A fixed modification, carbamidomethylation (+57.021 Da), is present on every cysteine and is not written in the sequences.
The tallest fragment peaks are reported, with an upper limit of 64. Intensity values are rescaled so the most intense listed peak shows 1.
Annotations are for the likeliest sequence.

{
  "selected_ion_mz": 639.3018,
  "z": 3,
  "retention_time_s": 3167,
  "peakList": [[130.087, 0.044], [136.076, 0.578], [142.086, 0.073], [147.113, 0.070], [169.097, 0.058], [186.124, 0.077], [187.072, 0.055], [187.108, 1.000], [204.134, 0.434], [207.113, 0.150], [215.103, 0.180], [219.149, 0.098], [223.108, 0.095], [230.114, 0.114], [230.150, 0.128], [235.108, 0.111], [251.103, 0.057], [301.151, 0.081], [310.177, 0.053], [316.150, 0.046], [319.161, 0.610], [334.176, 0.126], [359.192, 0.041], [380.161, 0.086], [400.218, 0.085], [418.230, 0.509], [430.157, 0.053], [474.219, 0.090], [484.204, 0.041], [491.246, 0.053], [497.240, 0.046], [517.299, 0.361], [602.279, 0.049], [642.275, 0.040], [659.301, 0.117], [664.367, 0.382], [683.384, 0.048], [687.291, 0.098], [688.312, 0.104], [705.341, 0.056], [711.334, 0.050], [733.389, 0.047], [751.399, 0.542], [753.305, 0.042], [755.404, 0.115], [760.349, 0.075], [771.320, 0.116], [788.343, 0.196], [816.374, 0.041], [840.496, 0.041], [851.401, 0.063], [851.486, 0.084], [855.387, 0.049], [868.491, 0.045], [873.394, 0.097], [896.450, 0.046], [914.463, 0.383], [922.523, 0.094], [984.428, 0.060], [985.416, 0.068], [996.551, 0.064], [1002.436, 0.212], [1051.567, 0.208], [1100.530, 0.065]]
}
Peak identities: y1 = 147.11, y2 = 204.13, y3 = 319.16, y4 = 418.23, y5 = 517.30, y6 = 664.37, y7 = 751.40, y8 = 914.46, y10 = 1100.53, y15^2 = 851.40, b2 = 215.10, b3 = 316.15, b6 = 688.31, b7 = 816.37, b8 = 873.39, b9 = 1002.44, y1-17 = 130.09, y2-18 = 186.12, y3-18 = 301.15, y4-18 = 400.22, y7-18 = 733.39, y8-18 = 896.45, b8-18 = 855.39, b9-18 = 984.43, b9-17 = 985.42, a2 = 187.11, internal GE = 187.07, internal SF-28 = 207.11, internal YS-28 = 223.11, internal TK = 230.15, internal SF = 235.11, internal YS = 251.10, internal SFV = 334.18, internal TKE = 359.19, internal EDQG = 430.16, internal TKED = 474.22, internal YSFV = 497.24, Y immonium = 136.08
Possible identities:
1. DVTKEDQGEYSFVVDGK (near certain)
Molecular formula: C83H126N20O32; Theoretical neutral mass: 1914.8847 Da; Backbone bonds with an ion: 13 of 16; From protein: Titin (Ttn, A2ASS6); Residues: 2333-2349; Organism: Mus musculus

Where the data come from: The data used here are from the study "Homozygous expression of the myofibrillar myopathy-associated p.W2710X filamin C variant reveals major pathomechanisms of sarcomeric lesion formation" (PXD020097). Sample origin: Mus musculus. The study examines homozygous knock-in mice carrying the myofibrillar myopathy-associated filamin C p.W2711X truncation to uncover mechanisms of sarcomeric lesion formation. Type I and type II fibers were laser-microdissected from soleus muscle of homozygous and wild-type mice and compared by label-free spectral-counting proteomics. Sample conditions: material: soleus muscle fiber sarcoplasm, laser-microdissected; extract: tryptic digest. The protein sample was treated with trypsin for digestion. Tandem mass spectra were obtained on Q Exactive.